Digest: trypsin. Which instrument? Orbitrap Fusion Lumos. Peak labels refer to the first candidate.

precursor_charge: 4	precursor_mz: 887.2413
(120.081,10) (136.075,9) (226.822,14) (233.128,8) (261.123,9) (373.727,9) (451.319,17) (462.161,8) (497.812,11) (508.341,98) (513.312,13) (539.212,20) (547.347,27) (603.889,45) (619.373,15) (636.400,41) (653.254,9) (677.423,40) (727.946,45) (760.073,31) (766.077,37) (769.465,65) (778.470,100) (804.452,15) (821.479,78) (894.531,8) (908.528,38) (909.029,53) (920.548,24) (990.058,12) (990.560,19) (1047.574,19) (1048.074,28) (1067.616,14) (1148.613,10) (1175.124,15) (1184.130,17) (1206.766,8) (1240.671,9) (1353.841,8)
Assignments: b_8^2+ = 778.47; y_2 = 508.34; y_5 = 821.48; b_8-H2O^2+ = 769.47; b_10^2+ isotope = 909.03; b_5^2+ = 603.89; b_7^2+ = 727.95; y_3 = 636.40; b_6^2+ = 677.42; b_10^2+ = 908.53; b_12^2+ isotope = 1048.07; b_4^2+ = 547.35; y_6 = 920.55; internal PYYD = 539.21; b_12^2+ = 1047.57; b_11^2+ isotope = 990.56; y_1 = 451.32; y_3-NH3 = 619.37; b_15-NH3^2+ = 1175.12; y_5-NH3 = 804.45; y_7 = 1067.62; b_11^2+ = 990.06; b_3^2+ = 497.81; immonium F = 120.08; internal PY = 261.12; internal PYYDN = 653.25; immonium Y = 136.08; internal PY-CO = 233.13; b_5 = 1206.77; b_6 = 1353.84
Sequence: [TMTpro]-EK[TMTpro]QVLFTTPYYDNSALFVGQQGK[TMTpro] (0.98)
Modifications: a TMTpro tag on the N-terminus, a TMTpro tag on K2 and a TMTpro tag on K23
Precursor mass error: -0.8 ppm
Explained intensity: 85%
Bond coverage: 15 of 22
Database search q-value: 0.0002
Measured neutral mass: 3544.936 Da
Stretches of unproven order: E1-Q3, P9-Y10, N13-L16, G19-Q20